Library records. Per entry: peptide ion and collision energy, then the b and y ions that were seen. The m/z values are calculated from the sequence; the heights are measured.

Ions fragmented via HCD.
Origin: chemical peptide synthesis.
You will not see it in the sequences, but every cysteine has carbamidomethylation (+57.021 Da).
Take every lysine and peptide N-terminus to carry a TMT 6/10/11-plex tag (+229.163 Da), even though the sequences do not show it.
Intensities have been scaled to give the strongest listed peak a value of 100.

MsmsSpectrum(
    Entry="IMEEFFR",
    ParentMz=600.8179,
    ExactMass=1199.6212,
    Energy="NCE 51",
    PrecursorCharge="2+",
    x=[175.119, 322.187, 343.254, 469.256, 474.295, 598.298, 603.337, 727.341, 732.380, 858.381],
    rel_int=[100, 14, 89, 17, 68, 10, 80, 2, 25, 3],
    ann=["y(1)", "y(2)", "b(1)", "y(3)", "b(2)", "y(4)", "b(3)", "y(5)", "b(4)", "y(6)"]
)

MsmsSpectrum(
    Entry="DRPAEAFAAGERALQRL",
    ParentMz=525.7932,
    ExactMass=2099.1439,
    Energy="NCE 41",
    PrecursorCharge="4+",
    x=[132.102, 251.153, 288.203, 335.198, 345.197, 378.746, 399.719, 416.262, 435.238, 471.778, 500.930, 501.607, 507.296, 508.772, 524.609, 529.346, 533.958, 542.815, 544.290, 562.304, 579.809, 585.992, 600.383, 604.990, 608.320, 616.349, 651.867, 672.841, 716.389, 751.907, 798.431, 800.434, 869.468, 1016.536],
    rel_int=[10, 36, 7, 6, 22, 17, 29, 32, 43, 7, 37, 12, 22, 78, 15, 23, 2, 30, 100, 24, 39, 8, 41, 34, 50, 32, 44, 23, 18, 8, 3, 18, 5, 4],
    ann=["y(1)", "b(2)^2+", "y(2)", "b(4)^2+", "b(1)", "y(6)^2+", "b(5)^2+", "y(3)", "b(6)^2+", "y(8)^2+", "b(12)^3+", "y(14)^3+", "y(9)^2+", "b(7)^2+", "b(13)^3+", "y(4)", "y(15)^3+", "y(10)^2+", "b(8)^2+", "b(14)^3+", "b(9)^2+", "y(16)^3+", "y(5)", "b(15)^3+", "b(10)^2+", "y(11)^2+", "y(12)^2+", "b(11)^2+", "y(13)^2+", "y(14)^2+", "b(5)", "y(15)^2+", "b(6)", "b(7)"]
)

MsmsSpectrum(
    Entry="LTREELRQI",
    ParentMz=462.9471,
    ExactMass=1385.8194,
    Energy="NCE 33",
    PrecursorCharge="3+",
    x=[132.102, 260.160, 300.705, 343.254, 365.226, 416.262, 429.748, 444.302, 486.290, 522.793, 529.346, 564.340, 658.388, 787.431],
    rel_int=[17, 6, 35, 35, 24, 41, 100, 27, 44, 22, 56, 41, 26, 22],
    ann=["y(1)", "y(2)", "b(3)^2+", "b(1)", "b(4)^2+", "y(3)", "b(5)^2+", "b(2)", "b(6)^2+", "y(8)^2+", "y(4)", "b(7)^2+", "y(5)", "y(6)"]
)

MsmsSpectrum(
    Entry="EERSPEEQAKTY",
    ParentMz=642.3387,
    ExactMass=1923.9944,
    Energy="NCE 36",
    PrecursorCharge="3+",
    x=[182.081, 283.129, 322.682, 359.213, 366.198, 414.724, 479.246, 488.255, 543.767, 597.814, 607.796, 640.387, 643.315, 644.357, 711.424, 719.380, 731.389, 783.902, 821.944, 839.482, 957.484, 968.525, 1086.526, 1097.568, 1194.620, 1214.585, 1281.652, 1285.622],
    rel_int=[10, 19, 60, 36, 25, 3, 57, 34, 90, 6, 55, 81, 37, 13, 100, 27, 10, 82, 7, 73, 13, 51, 19, 9, 43, 10, 16, 19],
    ann=["y(1)", "y(2)", "b(3)^2+", "b(1)", "b(4)^2+", "b(5)^2+", "b(6)^2+", "b(2)", "b(7)^2+", "y(8)^2+", "b(8)^2+", "y(3)", "b(9)^2+", "b(3)", "y(4)", "y(10)^2+", "b(4)", "y(11)^2+", "b(10)^2+", "y(5)", "b(6)", "y(6)", "b(7)", "y(7)", "y(8)", "b(8)", "y(9)", "b(9)"]
)

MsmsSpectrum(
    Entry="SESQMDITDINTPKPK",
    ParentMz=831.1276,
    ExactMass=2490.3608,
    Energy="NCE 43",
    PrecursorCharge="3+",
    x=[317.202, 376.276, 415.797, 446.245, 464.323, 473.328, 514.847, 533.277, 571.869, 628.411, 661.335, 685.924, 792.376, 830.586, 907.403, 927.639, 1020.487, 1028.687, 1121.535, 1142.730, 1236.562, 1349.646, 1463.689],
    rel_int=[16, 13, 2, 25, 22, 100, 6, 21, 3, 5, 42, 2, 12, 4, 74, 18, 9, 4, 3, 3, 22, 2, 2],
    ann=["b(1)", "y(1)", "y(3)^2+", "b(2)", "y(4)^2+", "y(2)", "y(5)^2+", "b(3)", "y(6)^2+", "y(7)^2+", "b(4)", "y(8)^2+", "b(5)", "y(3)", "b(6)", "y(4)", "b(7)", "y(5)", "b(8)", "y(6)", "b(9)", "b(10)", "b(11)"]
)

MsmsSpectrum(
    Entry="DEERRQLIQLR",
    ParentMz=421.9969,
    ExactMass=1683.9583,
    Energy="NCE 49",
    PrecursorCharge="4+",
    x=[175.119, 288.203, 305.833, 345.197, 348.519, 361.568, 380.195, 416.262, 458.246, 474.240, 522.275, 529.346, 603.282, 642.430, 759.383, 770.488],
    rel_int=[100, 28, 9, 82, 6, 1, 13, 40, 33, 34, 2, 17, 15, 6, 8, 3],
    ann=["y(1)", "y(2)", "b(5)^3+", "b(1)", "b(6)^3+", "y(8)^3+", "b(4)^2+", "y(3)", "b(5)^2+", "b(2)", "b(6)^2+", "y(4)", "b(3)", "y(5)", "b(4)", "y(6)"]
)

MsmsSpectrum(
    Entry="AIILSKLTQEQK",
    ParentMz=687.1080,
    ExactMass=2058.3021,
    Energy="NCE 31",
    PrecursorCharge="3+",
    x=[301.207, 376.276, 414.291, 504.334, 527.375, 542.878, 599.420, 633.377, 640.460, 649.944, 666.916, 710.432, 713.974, 727.492, 761.435, 766.974, 778.495, 823.516, 842.524, 862.483, 880.058, 975.567, 1084.749, 1419.857],
    rel_int=[65, 34, 59, 55, 44, 67, 86, 38, 30, 71, 22, 56, 38, 8, 41, 74, 76, 98, 35, 68, 100, 28, 5, 4],
    ann=["b(1)", "y(1)", "b(2)", "y(2)", "b(3)", "b(6)^2+", "b(7)^2+", "y(3)", "b(4)", "b(8)^2+", "y(7)^2+", "y(8)^2+", "b(9)^2+", "b(5)", "y(4)", "y(9)^2+", "b(10)^2+", "y(10)^2+", "b(11)^2+", "y(5)", "y(11)^2+", "y(6)", "b(6)", "y(8)"]
)

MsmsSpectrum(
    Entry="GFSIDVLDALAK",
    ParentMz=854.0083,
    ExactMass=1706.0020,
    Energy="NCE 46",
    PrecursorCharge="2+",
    x=[287.192, 376.276, 434.260, 447.313, 521.292, 560.397, 631.434, 634.376, 746.461, 749.403, 848.472, 859.545, 958.613, 961.556, 1073.640, 1076.583, 1147.620],
    rel_int=[31, 28, 28, 23, 39, 8, 16, 11, 5, 100, 17, 3, 2, 5, 1, 26, 5],
    ann=["b(1)", "y(1)", "b(2)", "y(2)", "b(3)", "y(3)", "y(4)", "b(4)", "y(5)", "b(5)", "b(6)", "y(6)", "y(7)", "b(7)", "y(8)", "b(8)", "b(9)"]
)

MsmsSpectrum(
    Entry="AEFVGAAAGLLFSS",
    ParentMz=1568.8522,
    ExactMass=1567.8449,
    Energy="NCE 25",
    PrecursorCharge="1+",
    x=[301.207, 430.250, 577.318, 676.387, 733.408, 765.414, 804.445, 875.482, 946.520, 992.541, 1003.541, 1116.625, 1229.709, 1376.778, 1463.810],
    rel_int=[4, 16, 26, 69, 21, 4, 65, 91, 90, 4, 45, 98, 100, 50, 23],
    ann=["b(1)", "b(2)", "b(3)", "b(4)", "b(5)", "y(8)", "b(6)", "b(7)", "b(8)", "y(11)", "b(9)", "b(10)", "b(11)", "b(12)", "b(13)"]
)